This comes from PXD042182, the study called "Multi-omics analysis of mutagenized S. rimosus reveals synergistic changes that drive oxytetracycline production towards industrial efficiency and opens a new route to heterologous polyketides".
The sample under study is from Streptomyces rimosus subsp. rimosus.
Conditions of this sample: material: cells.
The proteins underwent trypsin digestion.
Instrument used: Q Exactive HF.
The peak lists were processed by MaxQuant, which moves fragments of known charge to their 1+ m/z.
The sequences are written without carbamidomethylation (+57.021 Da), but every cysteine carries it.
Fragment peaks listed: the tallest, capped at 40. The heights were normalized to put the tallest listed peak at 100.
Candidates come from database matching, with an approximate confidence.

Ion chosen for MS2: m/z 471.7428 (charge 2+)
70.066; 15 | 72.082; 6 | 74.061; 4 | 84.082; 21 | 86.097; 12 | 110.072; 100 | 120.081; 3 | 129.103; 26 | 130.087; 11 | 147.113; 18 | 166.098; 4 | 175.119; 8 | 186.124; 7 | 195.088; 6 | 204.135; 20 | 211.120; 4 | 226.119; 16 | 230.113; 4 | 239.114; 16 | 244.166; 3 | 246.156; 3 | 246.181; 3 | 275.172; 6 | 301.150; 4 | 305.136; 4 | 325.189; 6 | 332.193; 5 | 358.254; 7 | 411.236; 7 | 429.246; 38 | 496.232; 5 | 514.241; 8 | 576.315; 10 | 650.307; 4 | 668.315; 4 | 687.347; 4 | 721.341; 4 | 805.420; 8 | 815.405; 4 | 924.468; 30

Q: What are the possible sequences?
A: HTQFPGAGK (99%)

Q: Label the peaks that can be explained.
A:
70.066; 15 imm(P) | 72.082; 6 unknown | 74.061; 4 imm(T) | 84.082; 21 imm(K-NH3) | 86.097; 12 unknown | 110.072; 100 imm(H) | 120.081; 3 imm(F) | 129.103; 26 y1-H2O | 130.087; 11 y1-NH3 | 147.113; 18 y1 | 166.098; 4 unknown | 175.119; 8 unknown | 186.124; 7 y2-H2O | 195.088; 6 unknown | 204.135; 20 y2 | 211.120; 4 a2 | 226.119; 16 int PGA | 230.113; 4 int TQ | 239.114; 16 b2 | 244.166; 3 unknown | 246.156; 3 unknown | 246.181; 3 unknown | 275.172; 6 y3 | 301.150; 4 unknown | 305.136; 4 unknown | 325.189; 6 unknown | 332.193; 5 y4 | 358.254; 7 unknown | 411.236; 7 unknown | 429.246; 38 y5 | 496.232; 5 b4-H2O | 514.241; 8 b4 | 576.315; 10 y6 | 650.307; 4 b6-H2O | 668.315; 4 b6 | 687.347; 4 y7-NH3 | 721.341; 4 b7-H2O | 805.420; 8 y8 | 815.405; 4 unknown | 924.468; 30 unknown

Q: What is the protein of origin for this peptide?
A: Cytochrome bc1 complex cytochrome b subunit (petB2, A0ABY3ZA91), residues 243 to 251.

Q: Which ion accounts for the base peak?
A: At m/z 110.072 the ion is imm(H), which denotes the immonium ion of histidine.

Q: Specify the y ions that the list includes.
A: y1, y2, y3, y4, y5, y6 and y8.